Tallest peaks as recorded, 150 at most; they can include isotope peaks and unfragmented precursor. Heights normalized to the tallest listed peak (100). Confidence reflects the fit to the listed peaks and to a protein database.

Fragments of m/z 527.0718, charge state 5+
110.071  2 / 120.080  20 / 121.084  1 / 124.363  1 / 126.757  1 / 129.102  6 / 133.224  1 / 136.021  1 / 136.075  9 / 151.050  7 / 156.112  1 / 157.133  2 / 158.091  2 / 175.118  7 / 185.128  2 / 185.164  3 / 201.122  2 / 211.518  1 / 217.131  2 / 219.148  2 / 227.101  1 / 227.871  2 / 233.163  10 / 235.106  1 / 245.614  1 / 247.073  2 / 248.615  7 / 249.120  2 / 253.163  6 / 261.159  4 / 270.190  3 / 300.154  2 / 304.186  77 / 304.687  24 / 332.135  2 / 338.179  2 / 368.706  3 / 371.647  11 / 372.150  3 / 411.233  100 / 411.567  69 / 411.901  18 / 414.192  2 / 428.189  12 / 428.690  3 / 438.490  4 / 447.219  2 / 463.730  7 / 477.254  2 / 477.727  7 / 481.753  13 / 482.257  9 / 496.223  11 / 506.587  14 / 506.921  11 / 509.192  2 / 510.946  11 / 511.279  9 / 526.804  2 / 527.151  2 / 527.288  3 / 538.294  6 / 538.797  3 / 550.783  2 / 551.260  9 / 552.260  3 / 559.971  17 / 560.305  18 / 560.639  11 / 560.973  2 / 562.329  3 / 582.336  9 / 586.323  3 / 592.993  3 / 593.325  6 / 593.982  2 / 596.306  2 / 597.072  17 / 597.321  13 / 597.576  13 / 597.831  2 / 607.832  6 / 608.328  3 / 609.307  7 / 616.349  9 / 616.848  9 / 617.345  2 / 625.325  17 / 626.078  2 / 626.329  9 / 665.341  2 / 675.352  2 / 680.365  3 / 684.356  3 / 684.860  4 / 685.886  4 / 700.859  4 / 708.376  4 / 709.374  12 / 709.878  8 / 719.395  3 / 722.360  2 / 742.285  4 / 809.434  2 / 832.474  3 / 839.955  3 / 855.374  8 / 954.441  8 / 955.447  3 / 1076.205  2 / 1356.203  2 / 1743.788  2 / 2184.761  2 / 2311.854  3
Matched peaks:
110.07: H immonium
120.08: F immonium
121.08: F immonium 13C
136.08: Y immonium
157.13: internal LA-CO
158.09: y1-NH3
175.12: y1
185.13: internal LA
227.10: internal PE
233.16: internal FL-CO
247.07: b2
261.16: internal FL
270.19: internal LR
300.15: internal LAD
304.19: y4²⁺
304.69: y4²⁺ 13C
338.18: y2
368.71: y5²⁺
371.65: b6²⁺
372.15: b6²⁺ 13C
411.23: y9³⁺
411.57: y9³⁺ 13C
411.90: y9³⁺ 13C2
428.19: b7²⁺
428.69: b7²⁺ 13C
447.22: internal FLAD
477.25: y3-NH3
477.73: b8²⁺
481.75: y7²⁺
482.26: y7²⁺ 13C
496.22: internal DHRS
510.95: y12³⁺
511.28: y12³⁺ 13C
551.26: b9²⁺
559.97: y13³⁺
560.31: y13³⁺ 13C
560.64: y13³⁺ 13C2
560.97: y13³⁺ 13C3
592.99: y14³⁺
607.83: y9-NH3²⁺
616.35: y9²⁺
616.85: y9²⁺ 13C
617.35: y9²⁺ 13C2
625.33: internal PEEIR
626.33: internal PEEIR 13C
665.34: y10-NH3²⁺
700.86: y11-NH3²⁺
709.37: y11²⁺
709.88: y11²⁺ 13C
742.29: b6
855.37: b7
954.44: b8
955.45: b8 13C
Best candidate: MDHRSDLVFLADLRPEEIRYR
Confidence in the match: confident
Molecular formula: C115H183N35O34S
Calculated mass: 2630.3387 Da
Precursor mass error: -6.1 ppm
Backbone bonds with an ion: 12 of 20
Measured neutral mass: 2630.323 Da
Residues the ladder does not order: M1-D2, H3-D6, A11-D12, L13-R14, P15-E16, I18-R19

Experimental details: In terms of species, the sample is from Homo sapiens. The digestion used trypsin. Fragmentation mode: HCD.